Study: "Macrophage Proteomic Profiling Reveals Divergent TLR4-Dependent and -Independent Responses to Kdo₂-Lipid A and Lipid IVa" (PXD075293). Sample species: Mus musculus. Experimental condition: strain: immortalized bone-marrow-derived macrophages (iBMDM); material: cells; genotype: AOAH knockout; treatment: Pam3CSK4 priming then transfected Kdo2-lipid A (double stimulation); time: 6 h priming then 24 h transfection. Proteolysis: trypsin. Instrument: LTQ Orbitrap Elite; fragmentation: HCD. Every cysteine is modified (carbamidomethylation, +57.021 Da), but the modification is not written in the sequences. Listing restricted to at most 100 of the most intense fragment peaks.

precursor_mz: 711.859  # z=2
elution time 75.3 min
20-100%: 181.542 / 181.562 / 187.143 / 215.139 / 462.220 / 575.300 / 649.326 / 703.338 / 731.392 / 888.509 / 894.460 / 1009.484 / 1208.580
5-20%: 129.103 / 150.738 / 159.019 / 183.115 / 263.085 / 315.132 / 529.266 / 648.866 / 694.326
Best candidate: TIAQDYGVLKADE
Probability correct: 99%
PTMs: none
Chemical formula: C62H99N15O23
Backbone bonds with an ion: 7 of 12
From protein: Peroxiredoxin-1 (Prdx1, P35700)
Protein positions: 111-123
Species: Mus musculus
Cleavage: one end was not made by the enzyme
Identified fragments:
m/z 187.143: a2
m/z 215.139: b2
m/z 1208.580: y11
m/z 731.392: y7
m/z 462.220: y4
m/z 894.460: y8
m/z 703.338: p-NH3^2+
m/z 1009.484: y9
m/z 575.300: y5
m/z 529.266: b5
m/z 315.132: int AQD
m/z 263.085: y2